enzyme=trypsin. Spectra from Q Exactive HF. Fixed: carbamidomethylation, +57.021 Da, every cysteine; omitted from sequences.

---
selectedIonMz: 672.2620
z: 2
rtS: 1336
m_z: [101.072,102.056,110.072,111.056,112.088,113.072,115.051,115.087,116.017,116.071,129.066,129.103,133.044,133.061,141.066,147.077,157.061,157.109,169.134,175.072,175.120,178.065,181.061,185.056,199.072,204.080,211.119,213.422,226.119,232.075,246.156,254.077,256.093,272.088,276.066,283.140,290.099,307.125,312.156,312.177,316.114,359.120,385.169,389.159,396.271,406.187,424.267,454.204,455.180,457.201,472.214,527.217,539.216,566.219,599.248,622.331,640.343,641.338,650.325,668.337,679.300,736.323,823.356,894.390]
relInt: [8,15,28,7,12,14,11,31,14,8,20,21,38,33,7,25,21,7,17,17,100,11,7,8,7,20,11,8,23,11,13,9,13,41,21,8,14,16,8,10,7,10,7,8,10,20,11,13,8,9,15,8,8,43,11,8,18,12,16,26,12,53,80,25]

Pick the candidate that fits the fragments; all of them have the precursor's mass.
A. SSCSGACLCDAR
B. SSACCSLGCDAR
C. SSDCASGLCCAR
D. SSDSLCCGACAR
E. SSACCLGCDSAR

It's C: SSDCASGLCCAR.

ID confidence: firm
Annotation: y1 175.120, y2 246.156, y3 406.187, y4 566.219, y5 679.300, y6 736.323, y7 823.356, y8 894.390, b2 175.072, b3 290.099, y1-H2O 157.109, y3-NH3 389.159, b2-H2O 157.061, b3-H2O 272.088, a2 147.077, int CA-CO 204.080, int CA 232.075, int DC 276.066, Imm-R-NH3 112.088, Imm-C(cam) 133.044